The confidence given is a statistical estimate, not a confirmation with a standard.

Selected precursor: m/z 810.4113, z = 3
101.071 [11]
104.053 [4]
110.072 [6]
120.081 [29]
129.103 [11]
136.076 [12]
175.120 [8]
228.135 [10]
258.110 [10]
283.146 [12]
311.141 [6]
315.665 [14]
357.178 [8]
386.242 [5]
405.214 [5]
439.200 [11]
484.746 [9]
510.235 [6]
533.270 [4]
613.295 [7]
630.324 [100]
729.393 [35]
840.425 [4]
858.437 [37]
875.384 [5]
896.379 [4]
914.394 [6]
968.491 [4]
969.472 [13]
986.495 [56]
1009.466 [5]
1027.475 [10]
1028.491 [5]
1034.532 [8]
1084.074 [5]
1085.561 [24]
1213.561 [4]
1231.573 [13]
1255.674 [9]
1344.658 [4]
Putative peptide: FYQASTSELFGLVQEVPQTER
Est. probability: 99%
Other candidates: nothing close
Precursor mass error: +8.6 ppm | Bond coverage: 15 of 20 | Source protein: GDP-mannose 4,6-dehydratase (gmd, Q72EX0) | Observed mass: 2428.212 Da
Ions assigned: 175.120: y1 +R; 405.214: y3 +TE; 533.270: y4 +Q; 630.324: y5 +P; 315.665: y5++; 729.393: y6 +V; 858.437: y7 +E; 986.495: y8 +Q; 1085.561: y9 +V; 1255.674: y11 +GL; 311.141: b2 +FY; 439.200: b3 +Q; 510.235: b4 +A; 914.394: b8; 1027.475: b9 +L; 1231.573: b11 +FG; 1344.658: b12 +L; 613.295: y5-NH3; 840.425: y7-H2O; 968.491: y8-H2O; 969.472: y8-NH3; 484.746: y8-H2O++; 896.379: b8-H2O; 1009.466: b9-H2O; 1213.561: b11-H2O; 283.146: a2; 228.135: internal VQ; 258.110: internal QE; 357.178: internal VQE; 101.071: Imm-Q; 120.081: Imm-F; 136.076: Imm-Y

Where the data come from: The study covers Nitratidesulfovibrio vulgaris str. Hildenborough and Methanococcus maripaludis S2. The sample: material: whole cells; medium: CCMA medium, anaerobic, 37 °C; time: stationary phase. Digestion: trypsin. Recorded with HCD fragmentation (instrument: Orbitrap Exploris 480).